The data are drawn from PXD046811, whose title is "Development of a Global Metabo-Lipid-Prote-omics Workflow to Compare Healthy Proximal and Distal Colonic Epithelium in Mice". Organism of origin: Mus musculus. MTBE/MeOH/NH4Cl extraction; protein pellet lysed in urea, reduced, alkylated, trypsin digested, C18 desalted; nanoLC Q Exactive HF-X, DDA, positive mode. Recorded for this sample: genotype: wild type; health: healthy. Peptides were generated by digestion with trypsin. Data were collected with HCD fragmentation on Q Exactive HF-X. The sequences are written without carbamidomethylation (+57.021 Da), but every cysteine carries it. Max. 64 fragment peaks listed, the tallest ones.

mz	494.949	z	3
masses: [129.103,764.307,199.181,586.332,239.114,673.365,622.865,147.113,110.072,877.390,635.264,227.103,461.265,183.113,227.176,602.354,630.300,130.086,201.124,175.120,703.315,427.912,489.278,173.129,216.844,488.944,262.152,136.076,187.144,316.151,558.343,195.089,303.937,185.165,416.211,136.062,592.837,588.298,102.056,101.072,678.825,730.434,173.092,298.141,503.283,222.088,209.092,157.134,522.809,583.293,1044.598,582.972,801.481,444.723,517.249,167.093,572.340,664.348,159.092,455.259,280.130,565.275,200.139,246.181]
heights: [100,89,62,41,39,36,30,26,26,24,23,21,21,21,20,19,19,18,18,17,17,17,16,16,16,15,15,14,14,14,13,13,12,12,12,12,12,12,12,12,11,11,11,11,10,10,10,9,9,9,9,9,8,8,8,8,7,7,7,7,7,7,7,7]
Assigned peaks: {"101.07": "Imm-Q", "102.06": "Imm-E", "110.07": "Imm-H", "129.10": "y1-H2O", "130.09": "y1-NH3", "147.11": "y1", "239.11": "b2", "246.18": "y2", "461.27": "y13^3", "488.94": "prec-H2O^3", "489.28": "prec-NH3^3", "503.28": "y4", "522.81": "y10^2", "565.28": "b6-H2O", "572.34": "y11^2", "583.29": "b6", "602.35": "y5", "622.87": "y12^2", "664.35": "b7-H2O", "730.43": "y6", "801.48": "y7", "1044.60": "y10"}
Top candidate: THTVGSVAKVEQVK
Estimated probability: 99%
PTMs: none | Theoretical neutral mass: 1481.8202 Da | Backbone bonds with an ion: 11 of 13 | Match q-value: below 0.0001 | From protein: Villin-1 (Vil1, Q62468) | Location: 361-374 | Precursor neutral mass: 1481.825 Da | Order not shown by the fragments: G5-S6, E11-Q12